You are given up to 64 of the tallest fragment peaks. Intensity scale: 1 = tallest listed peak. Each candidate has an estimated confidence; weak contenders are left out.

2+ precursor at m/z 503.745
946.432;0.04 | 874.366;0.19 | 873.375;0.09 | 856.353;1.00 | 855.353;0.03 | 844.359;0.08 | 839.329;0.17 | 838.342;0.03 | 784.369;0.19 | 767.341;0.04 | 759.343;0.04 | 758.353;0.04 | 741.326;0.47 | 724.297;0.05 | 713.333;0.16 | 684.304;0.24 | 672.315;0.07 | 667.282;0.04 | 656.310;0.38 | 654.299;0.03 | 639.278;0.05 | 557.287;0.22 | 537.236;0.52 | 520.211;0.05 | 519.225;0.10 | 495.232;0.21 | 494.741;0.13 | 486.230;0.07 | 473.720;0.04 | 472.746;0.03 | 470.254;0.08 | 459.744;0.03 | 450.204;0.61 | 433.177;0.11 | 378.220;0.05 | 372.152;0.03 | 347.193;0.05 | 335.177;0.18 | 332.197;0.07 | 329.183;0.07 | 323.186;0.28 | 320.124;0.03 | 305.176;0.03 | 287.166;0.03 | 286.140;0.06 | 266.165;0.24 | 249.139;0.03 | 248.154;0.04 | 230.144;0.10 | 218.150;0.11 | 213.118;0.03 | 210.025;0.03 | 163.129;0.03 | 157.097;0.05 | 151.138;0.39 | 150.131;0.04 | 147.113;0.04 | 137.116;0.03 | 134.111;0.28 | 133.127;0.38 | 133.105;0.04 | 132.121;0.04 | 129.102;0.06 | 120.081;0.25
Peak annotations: 151.138 y1, 266.165 y2, 323.186 y3, 470.254 y4, 557.287 y5, 672.315 y6, 844.359 y8, 335.177 b3, 450.204 b4, 537.236 b5, 684.304 b6, 741.326 b7, 856.353 b8, 133.127 y1-H2O, 134.111 y1-NH3, 248.154 y2-H2O, 249.139 y2-NH3, 305.176 y3-H2O, 654.299 y6-H2O, 433.177 b4-NH3, 519.225 b5-H2O, 520.211 b5-NH3, 667.282 b6-NH3, 724.297 b7-NH3, 838.342 b8-H2O, 839.329 b8-NH3, 656.310 a6, 713.333 a7, 494.741 parent-H2O^2, 495.232 parent-NH3^2, 320.124 internal FGD, 120.081 F immonium
Putative IDs: {"R(+6)GDDSFGDK(+4)": 0.99}
Formula: C34[13C]6H57[2H]4N13O17 | Monoisotopic mass: 1005.4761 Da | Matched intensity: 79% | Bonds covered: 7 of 8 | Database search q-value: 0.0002 | Measured neutral mass: 1005.475 Da

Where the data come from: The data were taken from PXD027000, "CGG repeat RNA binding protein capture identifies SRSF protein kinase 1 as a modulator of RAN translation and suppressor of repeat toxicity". The sample was taken from Homo sapiens. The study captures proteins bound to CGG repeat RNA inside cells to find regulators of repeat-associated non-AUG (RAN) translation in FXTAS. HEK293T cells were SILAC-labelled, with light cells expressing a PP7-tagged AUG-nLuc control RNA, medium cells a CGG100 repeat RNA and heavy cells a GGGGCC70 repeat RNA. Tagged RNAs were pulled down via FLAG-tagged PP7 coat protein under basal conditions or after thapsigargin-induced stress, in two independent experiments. The digesting enzyme was trypsin. Measured on Orbitrap Fusion (HCD).